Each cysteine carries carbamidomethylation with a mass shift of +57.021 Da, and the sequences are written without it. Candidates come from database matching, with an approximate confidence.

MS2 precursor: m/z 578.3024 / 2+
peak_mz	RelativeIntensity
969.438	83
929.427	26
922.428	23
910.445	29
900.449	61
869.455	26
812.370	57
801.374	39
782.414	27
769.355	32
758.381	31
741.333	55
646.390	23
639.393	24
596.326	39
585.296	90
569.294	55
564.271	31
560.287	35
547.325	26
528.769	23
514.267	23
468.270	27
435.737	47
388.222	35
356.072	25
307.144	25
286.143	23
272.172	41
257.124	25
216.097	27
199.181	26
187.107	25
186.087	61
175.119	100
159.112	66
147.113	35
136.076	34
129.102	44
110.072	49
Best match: VGEAWQGRPR
Match confidence: 90%
PTMs: none
Monoisotopic mass: 1154.5945 Da
Mass error: -3.7 ppm
Backbone bonds with an ion: 4 of 9
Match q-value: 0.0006
Organism: Bos taurus
Order not shown by the fragments: G2-E3, A4-R8
Ion assignments: y1+ (175.12) | precursor-H2O++ (569.29) | y7++ (435.74) | a2+ (129.10) | y2+ (272.17) | y5-NH3+ (596.33) | y6-NH3+ (782.41) | y4-NH3+ (468.27) | y9++ (528.77) | b3+ (286.14)

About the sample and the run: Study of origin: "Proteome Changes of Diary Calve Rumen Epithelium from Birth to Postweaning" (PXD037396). In terms of species, the sample is from Bos taurus. The study follows how the rumen epithelium of dairy calves changes in protein make-up from birth to after weaning. Male Holstein calves were sampled at day 0, 30, 60 and 90 of age, five per age. Their rumen epithelium was profiled by label-free shotgun proteomics. Sample conditions: strain: Holstein; material: rumen epithelium. Protein cleavage by trypsin. Fragmentation was carried out by HCD, with Q Exactive HF as the instrument.